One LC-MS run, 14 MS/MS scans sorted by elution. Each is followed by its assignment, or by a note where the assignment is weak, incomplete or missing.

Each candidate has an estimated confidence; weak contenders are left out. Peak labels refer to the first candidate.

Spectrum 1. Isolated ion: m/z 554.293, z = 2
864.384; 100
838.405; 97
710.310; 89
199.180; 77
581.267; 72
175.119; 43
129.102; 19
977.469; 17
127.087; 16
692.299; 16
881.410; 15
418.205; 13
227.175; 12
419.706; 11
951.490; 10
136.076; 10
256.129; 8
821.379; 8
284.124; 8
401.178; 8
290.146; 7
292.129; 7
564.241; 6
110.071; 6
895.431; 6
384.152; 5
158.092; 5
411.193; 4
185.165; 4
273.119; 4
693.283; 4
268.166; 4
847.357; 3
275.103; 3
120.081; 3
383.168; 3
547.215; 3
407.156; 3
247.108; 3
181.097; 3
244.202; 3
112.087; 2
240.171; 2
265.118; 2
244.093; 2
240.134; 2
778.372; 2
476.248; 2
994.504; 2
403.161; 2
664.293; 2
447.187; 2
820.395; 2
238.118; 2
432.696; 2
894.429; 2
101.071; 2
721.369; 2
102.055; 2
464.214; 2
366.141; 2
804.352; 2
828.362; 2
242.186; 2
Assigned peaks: [(175.119, "y1 +R"), (290.146, "y2 +D"), (418.205, "y3 +Q"), (581.267, "y4 +Y"), (710.310, "y5 +E"), (838.405, "y6 +K"), (419.706, "y6²⁺"), (951.490, "y7 +I"), (476.248, "y7²⁺"), (158.092, "y1-NH3"), (273.119, "y2-NH3"), (401.178, "y3-NH3"), (564.241, "y4-NH3"), (692.299, "y5-H2O"), (693.283, "y5-NH3"), (820.395, "y6-H2O"), (821.379, "y6-NH3"), (411.193, "y6-NH3²⁺"), (129.102, "a1"), (242.186, "a2"), (244.093, "QD internal"), (292.129, "YQ internal"), (407.156, "YQD internal"), (101.071, "imm Q"), (102.055, "imm E"), (112.087, "imm R-NH3"), (136.076, "imm Y")]
Best candidate: (+43.01)-LIKEYQDR
Confidence: highly likely, 85%
Not ruled out: other - less likely, 15%

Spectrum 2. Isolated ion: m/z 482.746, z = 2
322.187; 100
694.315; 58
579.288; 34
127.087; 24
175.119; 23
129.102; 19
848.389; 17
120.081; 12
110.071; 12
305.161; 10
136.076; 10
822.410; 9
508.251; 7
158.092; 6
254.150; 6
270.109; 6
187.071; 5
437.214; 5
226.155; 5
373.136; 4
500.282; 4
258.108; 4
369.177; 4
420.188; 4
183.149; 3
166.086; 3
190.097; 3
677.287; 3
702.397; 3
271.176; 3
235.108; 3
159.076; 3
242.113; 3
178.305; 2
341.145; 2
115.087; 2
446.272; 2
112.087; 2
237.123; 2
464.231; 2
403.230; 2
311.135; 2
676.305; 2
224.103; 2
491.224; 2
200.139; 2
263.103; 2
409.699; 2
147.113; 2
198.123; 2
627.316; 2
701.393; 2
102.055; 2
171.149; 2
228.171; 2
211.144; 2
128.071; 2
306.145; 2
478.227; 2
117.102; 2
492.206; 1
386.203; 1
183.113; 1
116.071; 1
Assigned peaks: [(175.119, "y1 +R"), (322.187, "y2 +F"), (437.214, "y3 +D"), (508.251, "y4 +A"), (579.288, "y5 +A"), (694.315, "y6 +D"), (822.410, "y7 +K"), (271.176, "b2 +(+43.01)-VK"), (386.203, "b3 +D"), (158.092, "y1-NH3"), (305.161, "y2-NH3"), (420.188, "y3-NH3"), (491.224, "y4-NH3"), (676.305, "y6-H2O"), (677.287, "y6-NH3"), (254.150, "b2-NH3"), (369.177, "b3-NH3"), (115.087, "a1"), (159.076, "DA-CO internal"), (187.071, "DA internal"), (235.108, "DF-CO internal"), (258.108, "DAA internal"), (263.103, "DF internal"), (373.136, "DAAD internal"), (112.087, "imm R-NH3"), (120.081, "imm F")]
Best candidate: (+43.01)-VKDAADFR
Confidence: about even, 45%
Not ruled out: VK(+43.01)DAADFR - about even, 40%

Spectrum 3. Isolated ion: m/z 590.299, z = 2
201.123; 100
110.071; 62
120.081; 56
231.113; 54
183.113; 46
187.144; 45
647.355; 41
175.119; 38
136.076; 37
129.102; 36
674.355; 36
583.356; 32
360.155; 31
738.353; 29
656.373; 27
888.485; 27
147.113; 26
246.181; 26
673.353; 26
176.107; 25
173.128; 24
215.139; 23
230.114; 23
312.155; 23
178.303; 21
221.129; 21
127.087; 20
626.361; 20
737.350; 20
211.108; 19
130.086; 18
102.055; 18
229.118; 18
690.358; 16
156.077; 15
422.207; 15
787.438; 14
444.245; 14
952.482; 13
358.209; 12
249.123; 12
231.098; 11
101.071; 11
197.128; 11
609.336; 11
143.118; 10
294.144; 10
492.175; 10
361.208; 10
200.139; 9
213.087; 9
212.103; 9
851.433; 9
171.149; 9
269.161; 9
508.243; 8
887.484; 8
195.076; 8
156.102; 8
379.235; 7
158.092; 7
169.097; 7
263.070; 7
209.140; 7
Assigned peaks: [(147.113, "y1 +K"), (246.181, "y2 +V"), (361.208, "y3 +D"), (508.243, "y4 +M(+15.99)"), (737.350, "y6 +TQ"), (229.118, "b2 +EV"), (129.102, "y1-H2O"), (130.086, "y1-NH3"), (444.245, "y4-CH4SO"), (673.353, "y6-CH4SO"), (887.484, "y8-CH4SO"), (211.108, "b2-H2O"), (312.155, "b3-H2O"), (102.055, "a1"), (201.123, "a2"), (492.175, "TQM(+15.99)D internal"), (101.071, "imm Q")]
Best candidate: EVTLTQM(+15.99)DVK
Confidence: almost certain, 99%
Not ruled out: none in contention

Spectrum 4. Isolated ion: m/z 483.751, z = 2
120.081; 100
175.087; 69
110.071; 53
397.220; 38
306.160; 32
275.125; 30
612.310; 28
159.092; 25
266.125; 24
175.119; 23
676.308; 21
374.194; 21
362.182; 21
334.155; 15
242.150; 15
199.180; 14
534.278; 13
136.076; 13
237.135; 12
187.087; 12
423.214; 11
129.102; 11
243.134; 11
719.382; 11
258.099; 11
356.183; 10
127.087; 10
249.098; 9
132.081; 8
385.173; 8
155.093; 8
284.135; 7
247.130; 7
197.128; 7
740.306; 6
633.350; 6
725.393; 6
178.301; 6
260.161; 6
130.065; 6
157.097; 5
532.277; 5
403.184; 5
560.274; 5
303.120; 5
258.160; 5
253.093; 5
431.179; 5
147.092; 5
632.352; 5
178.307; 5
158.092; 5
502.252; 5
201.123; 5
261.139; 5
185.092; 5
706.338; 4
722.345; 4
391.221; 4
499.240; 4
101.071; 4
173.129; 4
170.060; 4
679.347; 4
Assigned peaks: nothing assigned
Best candidate: none found

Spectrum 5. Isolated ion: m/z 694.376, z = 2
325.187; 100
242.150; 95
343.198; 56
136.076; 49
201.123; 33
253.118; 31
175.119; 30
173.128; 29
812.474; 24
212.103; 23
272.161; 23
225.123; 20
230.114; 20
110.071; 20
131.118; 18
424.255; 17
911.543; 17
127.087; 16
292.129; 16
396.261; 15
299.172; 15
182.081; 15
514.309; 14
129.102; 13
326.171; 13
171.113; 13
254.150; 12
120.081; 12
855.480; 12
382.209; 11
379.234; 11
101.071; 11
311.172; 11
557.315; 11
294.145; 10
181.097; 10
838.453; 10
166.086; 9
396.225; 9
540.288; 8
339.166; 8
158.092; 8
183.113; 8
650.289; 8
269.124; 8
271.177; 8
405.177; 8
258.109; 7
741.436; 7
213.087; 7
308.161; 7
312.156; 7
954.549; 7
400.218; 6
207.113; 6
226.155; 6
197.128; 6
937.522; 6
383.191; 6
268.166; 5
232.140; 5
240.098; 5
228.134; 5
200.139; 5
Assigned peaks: nothing assigned
Best candidate: not identified

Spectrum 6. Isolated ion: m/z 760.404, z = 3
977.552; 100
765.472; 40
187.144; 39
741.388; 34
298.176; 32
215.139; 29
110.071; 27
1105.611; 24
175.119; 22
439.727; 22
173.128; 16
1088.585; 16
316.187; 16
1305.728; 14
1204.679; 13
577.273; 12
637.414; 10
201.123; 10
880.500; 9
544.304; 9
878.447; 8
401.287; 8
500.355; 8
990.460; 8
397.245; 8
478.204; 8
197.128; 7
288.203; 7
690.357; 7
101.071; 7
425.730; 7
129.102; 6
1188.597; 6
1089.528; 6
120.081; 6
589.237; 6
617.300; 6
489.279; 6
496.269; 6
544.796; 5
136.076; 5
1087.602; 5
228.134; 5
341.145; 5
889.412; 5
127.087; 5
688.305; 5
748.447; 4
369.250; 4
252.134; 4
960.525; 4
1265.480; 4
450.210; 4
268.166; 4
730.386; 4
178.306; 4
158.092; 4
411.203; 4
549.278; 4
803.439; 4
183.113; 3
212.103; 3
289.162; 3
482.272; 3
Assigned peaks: [(175.119, "y1 +R"), (617.300, "y6"), (889.412, "y9 +GQS"), (990.460, "y10 +T"), (1089.528, "y11 +V"), (1188.597, "y12 +V"), (741.388, "b6"), (878.447, "b7 +H"), (439.727, "b7²⁺"), (496.269, "b8²⁺ +L"), (158.092, "y1-NH3"), (101.071, "imm Q"), (110.071, "imm H")]
Best candidate: RQELVDHLVVVTGQSGEQAGR via the M+1 peak
Confidence: highly likely, 90%
Not ruled out: none in contention

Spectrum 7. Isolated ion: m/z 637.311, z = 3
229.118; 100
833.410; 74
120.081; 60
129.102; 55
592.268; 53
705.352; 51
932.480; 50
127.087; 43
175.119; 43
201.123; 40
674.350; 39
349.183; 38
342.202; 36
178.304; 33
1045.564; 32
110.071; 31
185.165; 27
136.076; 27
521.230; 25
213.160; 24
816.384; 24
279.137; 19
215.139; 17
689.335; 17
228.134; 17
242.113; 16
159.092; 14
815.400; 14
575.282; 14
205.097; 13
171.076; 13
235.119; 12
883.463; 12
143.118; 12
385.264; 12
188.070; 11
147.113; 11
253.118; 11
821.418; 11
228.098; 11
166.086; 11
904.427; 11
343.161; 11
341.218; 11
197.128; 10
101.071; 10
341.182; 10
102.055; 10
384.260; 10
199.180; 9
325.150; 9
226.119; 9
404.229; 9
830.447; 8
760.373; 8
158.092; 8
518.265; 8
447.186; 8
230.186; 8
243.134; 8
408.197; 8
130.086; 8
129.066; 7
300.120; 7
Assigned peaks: [(147.113, "y1 +K"), (404.229, "y3 +WA"), (689.335, "y6 +GNN"), (760.373, "y7 +A"), (904.427, "y9 +SG"), (341.182, "b3 +KPD"), (575.282, "b5 +SF"), (674.350, "b6 +V"), (821.418, "b7 +F"), (129.102, "y1-H2O"), (130.086, "y1-NH3"), (201.123, "y2-NH3"), (279.137, "b5-H2O²⁺"), (300.120, "PDS internal"), (447.186, "PDSF internal"), (101.071, "imm Q"), (120.081, "imm F"), (159.092, "imm W")]
Best candidate: KPDSFVFGQSGAGNNWAK
Confidence: almost certain, 99%
Not ruled out: none in contention

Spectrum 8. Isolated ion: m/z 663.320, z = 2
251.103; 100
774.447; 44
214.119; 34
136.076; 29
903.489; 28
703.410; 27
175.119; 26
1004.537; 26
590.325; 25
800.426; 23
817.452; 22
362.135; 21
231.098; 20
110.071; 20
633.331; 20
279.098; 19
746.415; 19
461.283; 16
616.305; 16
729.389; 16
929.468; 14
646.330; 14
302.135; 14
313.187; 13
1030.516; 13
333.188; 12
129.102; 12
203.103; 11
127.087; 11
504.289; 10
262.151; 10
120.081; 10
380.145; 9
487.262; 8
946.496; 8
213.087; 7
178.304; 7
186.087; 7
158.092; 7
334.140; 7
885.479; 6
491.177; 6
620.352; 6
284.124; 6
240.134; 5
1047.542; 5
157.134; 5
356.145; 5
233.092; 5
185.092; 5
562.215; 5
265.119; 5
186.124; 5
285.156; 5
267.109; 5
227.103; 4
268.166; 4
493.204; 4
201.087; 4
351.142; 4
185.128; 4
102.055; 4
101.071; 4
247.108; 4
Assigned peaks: [(175.119, "y1 +R"), (262.151, "y2 +S"), (333.188, "y3 +A"), (504.289, "y4 +K(+43.01)"), (633.331, "y5 +E"), (746.415, "y6 +I"), (817.452, "y7 +A"), (946.496, "y8 +E"), (1047.542, "y9 +T"), (279.098, "b2 +DY"), (380.145, "b3 +T"), (158.092, "y1-NH3"), (487.262, "y4-NH3"), (616.305, "y5-NH3"), (729.389, "y6-NH3"), (800.426, "y7-NH3"), (929.468, "y8-NH3"), (1030.516, "y9-NH3"), (362.135, "b3-H2O"), (491.177, "b4-H2O"), (562.215, "b5-H2O"), (251.103, "a2"), (157.134, "AI-CO internal"), (185.128, "AI internal"), (201.087, "EA internal"), (203.103, "TE-CO internal"), (213.087, "TE-H2O internal"), (231.098, "TE internal"), (247.108, "YT-H2O internal"), (265.119, "YT internal"), (284.124, "TEA-H2O internal"), (302.135, "TEA internal"), (102.055, "imm E"), (136.076, "imm Y")]
Best candidate: DYTEAIEK(+43.01)ASR
Confidence: highly likely, 90%
Not ruled out: none in contention

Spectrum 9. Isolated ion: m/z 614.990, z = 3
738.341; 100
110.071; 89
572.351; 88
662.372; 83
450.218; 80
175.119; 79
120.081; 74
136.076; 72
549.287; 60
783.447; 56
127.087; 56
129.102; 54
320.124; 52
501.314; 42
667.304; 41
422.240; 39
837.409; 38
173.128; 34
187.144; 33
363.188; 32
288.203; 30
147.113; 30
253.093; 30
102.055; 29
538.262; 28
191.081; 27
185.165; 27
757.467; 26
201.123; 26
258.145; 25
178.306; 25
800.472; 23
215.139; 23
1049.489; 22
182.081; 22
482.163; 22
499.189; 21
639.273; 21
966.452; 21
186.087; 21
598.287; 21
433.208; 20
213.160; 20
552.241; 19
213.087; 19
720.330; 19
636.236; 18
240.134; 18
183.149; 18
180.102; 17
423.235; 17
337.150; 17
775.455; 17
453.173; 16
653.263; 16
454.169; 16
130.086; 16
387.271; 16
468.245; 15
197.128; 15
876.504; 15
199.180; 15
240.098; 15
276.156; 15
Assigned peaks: [(147.113, "y1 +K"), (276.156, "y2 +E"), (363.188, "y3 +S"), (450.218, "y4 +S"), (549.287, "y5 +V"), (662.372, "y6 +L"), (775.455, "y7 +I"), (876.504, "y8 +T"), (423.235, "b4"), (538.262, "b5 +D"), (667.304, "b6 +E"), (738.341, "b7 +A"), (837.409, "b8 +V"), (966.452, "b9 +E"), (129.102, "y1-H2O"), (130.086, "y1-NH3"), (258.145, "y2-H2O"), (720.330, "b7-H2O"), (1049.489, "b10-H2O"), (453.173, "HDEA internal"), (102.055, "imm E"), (110.071, "imm H")]
Best candidate: VSVHDEAVETILVSSEK via the M+1 peak
Confidence: almost certain, 99%
Not ruled out: none in contention

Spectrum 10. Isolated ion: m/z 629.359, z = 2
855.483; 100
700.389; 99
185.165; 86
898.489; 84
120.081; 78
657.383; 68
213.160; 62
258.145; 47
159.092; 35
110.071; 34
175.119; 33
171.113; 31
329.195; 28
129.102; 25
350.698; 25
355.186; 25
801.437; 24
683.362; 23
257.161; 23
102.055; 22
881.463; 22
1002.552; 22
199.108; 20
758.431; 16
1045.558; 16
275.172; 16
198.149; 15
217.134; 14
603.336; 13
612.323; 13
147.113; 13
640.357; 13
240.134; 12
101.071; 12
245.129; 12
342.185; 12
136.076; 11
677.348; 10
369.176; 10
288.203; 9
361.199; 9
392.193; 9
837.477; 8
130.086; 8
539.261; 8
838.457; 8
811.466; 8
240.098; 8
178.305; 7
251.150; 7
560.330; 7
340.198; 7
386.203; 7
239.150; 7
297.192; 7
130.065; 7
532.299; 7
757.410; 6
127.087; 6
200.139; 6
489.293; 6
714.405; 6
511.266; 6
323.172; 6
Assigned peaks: [(175.119, "y1 +R"), (361.199, "y2 +W"), (532.299, "y3 +K(+43.01)"), (603.336, "y4 +A"), (700.389, "y5 +P"), (350.698, "y5²⁺"), (801.437, "y6 +T"), (898.489, "y7 +P"), (1045.558, "y8 +F"), (213.160, "b2 +VL"), (683.362, "y5-NH3"), (342.185, "y5-NH3²⁺"), (881.463, "y7-NH3"), (185.165, "a2"), (171.113, "PT-CO internal"), (199.108, "PT internal"), (217.134, "FP-CO internal"), (245.129, "FP internal"), (340.198, "PAK(+43.01) internal"), (120.081, "imm F"), (159.092, "imm W")]
Best candidate: VLFPTPAK(+43.01)WR
Confidence: highly likely, 85%
Not ruled out: other - less likely, 15%

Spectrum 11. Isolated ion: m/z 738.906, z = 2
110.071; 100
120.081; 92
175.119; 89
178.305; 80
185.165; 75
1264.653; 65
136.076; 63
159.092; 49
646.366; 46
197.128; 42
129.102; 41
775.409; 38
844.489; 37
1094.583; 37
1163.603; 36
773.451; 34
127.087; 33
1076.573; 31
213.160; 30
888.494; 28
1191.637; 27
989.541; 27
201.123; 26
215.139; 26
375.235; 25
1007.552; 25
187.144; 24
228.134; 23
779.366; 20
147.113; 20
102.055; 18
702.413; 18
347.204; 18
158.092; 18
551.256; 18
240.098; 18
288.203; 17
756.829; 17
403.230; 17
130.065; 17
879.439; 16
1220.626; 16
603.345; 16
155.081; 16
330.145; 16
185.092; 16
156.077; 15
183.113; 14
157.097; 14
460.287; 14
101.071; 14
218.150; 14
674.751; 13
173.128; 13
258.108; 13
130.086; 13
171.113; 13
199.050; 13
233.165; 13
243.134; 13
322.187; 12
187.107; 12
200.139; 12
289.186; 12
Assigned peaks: [(175.119, "y1 +R"), (375.235, "y3 +VT"), (603.345, "y5 +ID"), (702.413, "y6 +V"), (773.451, "y7 +A"), (844.489, "y8 +A"), (1007.552, "y9 +Y"), (1094.583, "y10 +S"), (1191.637, "y11 +P"), (215.139, "b2 +LT"), (158.092, "y1-NH3"), (989.541, "y9-H2O"), (1076.573, "y10-H2O"), (197.128, "b2-H2O"), (187.144, "a2"), (136.076, "imm Y")]
Best candidate: LTAPSYAAVIDVTR
Confidence: almost certain, 99%
Not ruled out: none in contention

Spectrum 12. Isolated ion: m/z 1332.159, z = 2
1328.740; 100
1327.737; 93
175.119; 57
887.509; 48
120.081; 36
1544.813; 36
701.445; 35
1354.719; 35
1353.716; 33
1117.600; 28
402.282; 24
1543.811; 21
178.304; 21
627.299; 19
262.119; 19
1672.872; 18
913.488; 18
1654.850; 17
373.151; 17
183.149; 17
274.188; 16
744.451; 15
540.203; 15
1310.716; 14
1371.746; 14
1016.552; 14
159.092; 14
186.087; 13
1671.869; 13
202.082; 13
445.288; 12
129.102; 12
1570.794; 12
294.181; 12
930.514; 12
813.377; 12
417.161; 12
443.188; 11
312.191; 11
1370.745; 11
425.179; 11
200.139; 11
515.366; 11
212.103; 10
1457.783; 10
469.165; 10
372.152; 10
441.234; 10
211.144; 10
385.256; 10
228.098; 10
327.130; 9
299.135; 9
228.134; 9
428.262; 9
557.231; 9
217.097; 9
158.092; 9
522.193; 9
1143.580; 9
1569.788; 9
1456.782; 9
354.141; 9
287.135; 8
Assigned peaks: nothing assigned
Best candidate: none found

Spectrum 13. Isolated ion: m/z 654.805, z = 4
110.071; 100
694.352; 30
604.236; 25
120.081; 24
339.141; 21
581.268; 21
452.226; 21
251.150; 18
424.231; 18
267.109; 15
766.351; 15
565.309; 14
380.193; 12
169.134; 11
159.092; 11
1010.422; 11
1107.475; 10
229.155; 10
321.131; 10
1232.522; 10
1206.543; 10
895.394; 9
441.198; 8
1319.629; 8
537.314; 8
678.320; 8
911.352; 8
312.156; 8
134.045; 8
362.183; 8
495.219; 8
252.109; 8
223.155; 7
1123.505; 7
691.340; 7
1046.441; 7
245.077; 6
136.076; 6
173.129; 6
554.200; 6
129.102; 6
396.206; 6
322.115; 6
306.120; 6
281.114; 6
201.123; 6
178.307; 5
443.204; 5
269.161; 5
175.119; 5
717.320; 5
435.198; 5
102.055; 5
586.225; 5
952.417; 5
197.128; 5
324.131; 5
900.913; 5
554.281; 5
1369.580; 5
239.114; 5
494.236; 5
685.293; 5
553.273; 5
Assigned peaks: [(134.045, "y1 +D"), (281.114, "y2 +F"), (604.236, "y5 +HEG"), (717.320, "y6 +I"), (1046.441, "y9 +DDV"), (1232.522, "y10 +W"), (1369.580, "y11 +H"), (685.293, "y11²⁺"), (201.123, "b2 +LS"), (452.226, "b4 +NH"), (565.309, "b5 +L"), (694.352, "b6 +E"), (396.206, "b7²⁺ +P"), (900.913, "b15²⁺"), (586.225, "y5-H2O"), (435.198, "b4-NH3"), (173.129, "a2"), (424.231, "a4"), (537.314, "a5"), (169.134, "PV-CO internal"), (197.128, "PV internal"), (223.155, "HL-CO internal"), (239.114, "HE-CO internal"), (245.077, "DE internal"), (251.150, "HL internal"), (252.109, "NH internal"), (267.109, "HE internal"), (306.120, "HEG-H2O internal"), (312.156, "PVD internal"), (321.131, "SNH-H2O internal"), (324.131, "HEG internal"), (339.141, "SNH internal"), (362.183, "HLE-H2O internal"), (380.193, "HLE internal"), (441.198, "EPVD internal"), (494.236, "NHLE internal"), (495.219, "DELH internal"), (554.200, "HWDD internal"), (554.281, "PVDEL internal"), (691.340, "PVDELH internal"), (102.055, "imm E"), (110.071, "imm H"), (120.081, "imm F"), (159.092, "imm W")]
Best candidate: LSNHLEPVDELHWDDVIHEGFD
Confidence: almost certain, 99%
Not ruled out: none in contention

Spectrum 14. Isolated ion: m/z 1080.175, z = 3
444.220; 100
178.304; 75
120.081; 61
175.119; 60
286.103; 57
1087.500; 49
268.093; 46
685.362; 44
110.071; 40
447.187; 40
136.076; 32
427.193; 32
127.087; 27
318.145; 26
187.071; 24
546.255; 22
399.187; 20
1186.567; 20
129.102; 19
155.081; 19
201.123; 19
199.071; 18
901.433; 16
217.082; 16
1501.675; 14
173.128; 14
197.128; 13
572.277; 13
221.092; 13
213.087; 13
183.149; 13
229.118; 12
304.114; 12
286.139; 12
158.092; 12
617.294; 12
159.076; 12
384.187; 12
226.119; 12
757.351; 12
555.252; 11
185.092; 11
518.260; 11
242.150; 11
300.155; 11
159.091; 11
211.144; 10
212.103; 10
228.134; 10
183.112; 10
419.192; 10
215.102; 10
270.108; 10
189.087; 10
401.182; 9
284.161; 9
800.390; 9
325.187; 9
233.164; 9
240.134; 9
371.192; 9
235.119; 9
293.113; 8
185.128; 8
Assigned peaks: [(175.119, "y1 +R"), (444.220, "y4 +PGD"), (572.277, "y5 +Q"), (685.362, "y6 +L"), (800.390, "y7 +D"), (901.433, "y8 +T"), (1087.500, "y10 +GE"), (1186.567, "y11 +V"), (1501.675, "y14 +GEE"), (217.082, "b2 +DT"), (304.114, "b3 +S"), (158.092, "y1-NH3"), (427.193, "y4-NH3"), (555.252, "y5-NH3"), (199.071, "b2-H2O"), (286.103, "b3-H2O"), (399.187, "b4-H2O"), (546.255, "b5-H2O"), (189.087, "a2"), (127.087, "PG-CO internal"), (155.081, "PG internal"), (159.076, "GT internal"), (173.128, "SL-CO internal"), (183.112, "SL-H2O internal"), (185.128, "AL internal"), (187.071, "DA internal"), (201.123, "SL internal"), (215.102, "VD internal"), (221.092, "GY internal"), (226.119, "QP internal"), (228.134, "VAG internal"), (229.118, "EV internal"), (242.150, "LQ internal"), (270.108, "PGD internal"), (286.139, "VDA internal"), (293.113, "YE internal"), (300.155, "EVA internal"), (318.145, "PGY internal"), (371.192, "ALGE internal"), (447.187, "PGYE internal"), (617.294, "PGYEVA internal"), (120.081, "imm F"), (136.076, "imm Y")]
Best candidate: DTSLFPGYEVAGTVDALGEEVGETDLQPGDR via the M+1 peak
Confidence: highly likely, 90%
Not ruled out: none in contention

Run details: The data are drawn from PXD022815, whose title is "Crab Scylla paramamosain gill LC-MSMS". Species of origin: Scylla paramamosain. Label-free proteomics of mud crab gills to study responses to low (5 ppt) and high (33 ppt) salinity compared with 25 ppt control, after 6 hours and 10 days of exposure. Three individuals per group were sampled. Proteins were proteolysed with trypsin. The instrument in this experiment was Orbitrap Fusion Lumos; ions were fragmented by HCD.